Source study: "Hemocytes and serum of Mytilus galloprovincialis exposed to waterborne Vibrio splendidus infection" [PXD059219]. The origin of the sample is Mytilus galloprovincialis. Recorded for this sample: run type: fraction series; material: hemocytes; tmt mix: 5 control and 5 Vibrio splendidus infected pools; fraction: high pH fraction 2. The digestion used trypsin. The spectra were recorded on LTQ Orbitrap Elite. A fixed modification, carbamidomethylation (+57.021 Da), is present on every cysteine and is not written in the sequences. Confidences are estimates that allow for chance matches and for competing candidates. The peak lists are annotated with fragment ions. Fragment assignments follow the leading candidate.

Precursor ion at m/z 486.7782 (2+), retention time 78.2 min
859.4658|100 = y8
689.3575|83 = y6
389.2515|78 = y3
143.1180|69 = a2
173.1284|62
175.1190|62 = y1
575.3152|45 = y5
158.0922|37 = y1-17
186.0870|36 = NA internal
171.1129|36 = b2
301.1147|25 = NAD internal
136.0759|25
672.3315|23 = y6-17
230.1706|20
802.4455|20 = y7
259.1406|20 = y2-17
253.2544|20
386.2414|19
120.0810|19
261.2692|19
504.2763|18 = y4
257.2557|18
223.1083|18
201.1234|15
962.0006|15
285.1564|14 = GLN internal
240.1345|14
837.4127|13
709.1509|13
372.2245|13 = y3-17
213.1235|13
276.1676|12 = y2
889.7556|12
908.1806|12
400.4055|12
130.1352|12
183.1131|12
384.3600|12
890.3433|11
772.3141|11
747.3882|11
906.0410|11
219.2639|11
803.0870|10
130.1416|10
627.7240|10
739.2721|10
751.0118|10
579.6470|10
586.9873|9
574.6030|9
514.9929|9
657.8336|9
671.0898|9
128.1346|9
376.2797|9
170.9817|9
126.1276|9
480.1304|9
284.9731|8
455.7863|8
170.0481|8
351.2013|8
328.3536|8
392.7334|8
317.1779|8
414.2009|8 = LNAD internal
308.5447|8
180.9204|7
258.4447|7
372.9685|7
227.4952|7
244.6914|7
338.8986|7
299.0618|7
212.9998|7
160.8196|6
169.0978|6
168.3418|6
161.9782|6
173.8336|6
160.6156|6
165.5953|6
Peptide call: LGLNADLTR
P(correct): 99%
Calculated mass: 971.5400 Da
Precursor error: +1.9 ppm
Bonds covered: 8 of 8
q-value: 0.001
From protein: P-type domain-containing protein (MGAL_10B065708, A0A8B6BVP7)
Observed mass: 971.542 Da
Order not shown by the fragments: none